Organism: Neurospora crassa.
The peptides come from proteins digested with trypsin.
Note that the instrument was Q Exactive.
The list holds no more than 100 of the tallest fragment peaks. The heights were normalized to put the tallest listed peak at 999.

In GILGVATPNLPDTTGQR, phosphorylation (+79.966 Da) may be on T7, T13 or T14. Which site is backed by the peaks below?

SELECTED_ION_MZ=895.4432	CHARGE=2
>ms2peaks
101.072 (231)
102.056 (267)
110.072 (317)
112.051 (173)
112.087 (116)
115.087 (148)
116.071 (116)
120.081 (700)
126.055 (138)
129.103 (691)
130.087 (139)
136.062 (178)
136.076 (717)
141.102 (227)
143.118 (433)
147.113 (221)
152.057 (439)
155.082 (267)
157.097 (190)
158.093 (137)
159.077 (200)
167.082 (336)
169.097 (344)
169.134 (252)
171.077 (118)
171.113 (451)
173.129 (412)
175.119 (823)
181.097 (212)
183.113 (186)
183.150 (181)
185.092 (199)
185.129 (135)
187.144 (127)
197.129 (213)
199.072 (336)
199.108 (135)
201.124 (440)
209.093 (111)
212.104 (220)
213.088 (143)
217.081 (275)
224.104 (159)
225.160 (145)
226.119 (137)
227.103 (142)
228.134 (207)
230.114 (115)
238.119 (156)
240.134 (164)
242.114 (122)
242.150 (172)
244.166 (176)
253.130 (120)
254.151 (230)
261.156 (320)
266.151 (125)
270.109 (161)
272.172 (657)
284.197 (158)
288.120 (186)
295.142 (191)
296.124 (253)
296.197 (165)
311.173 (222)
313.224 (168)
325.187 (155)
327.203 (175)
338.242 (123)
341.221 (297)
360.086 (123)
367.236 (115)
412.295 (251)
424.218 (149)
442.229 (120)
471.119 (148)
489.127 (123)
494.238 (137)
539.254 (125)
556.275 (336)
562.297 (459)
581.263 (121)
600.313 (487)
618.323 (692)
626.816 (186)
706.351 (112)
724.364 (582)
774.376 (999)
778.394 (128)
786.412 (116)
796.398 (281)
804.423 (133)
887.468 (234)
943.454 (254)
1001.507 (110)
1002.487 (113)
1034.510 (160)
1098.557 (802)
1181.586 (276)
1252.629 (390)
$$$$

The modification lies on T7, hence GILGVAT[+79.9663]PNLPDTTGQR. y5 at 562.297, y7 at 774.376 and y10 at 1098.557 can be explained by T7 but not by T13. The ions y5 at 562.297, y7 at 774.376 and y10 at 1098.557 fit T7 and not T14.

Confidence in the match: firm
Annotated peaks: imm. Q at 101.072, imm. R-NH3 at 112.087, a2 at 143.118, y1-NH3 at 158.093, b2 at 171.113, y1 at 175.119, internal GVA at 228.134, b3 at 284.197, a4 at 313.224, internal PNL at 325.187, b4 at 341.221, y5 at 562.297, y12-H3PO4++ at 626.816, y7 at 774.376, y8 at 887.468, y9 at 1001.507, y10 at 1098.557, y11-H3PO4 at 1181.586, y12-H3PO4 at 1252.629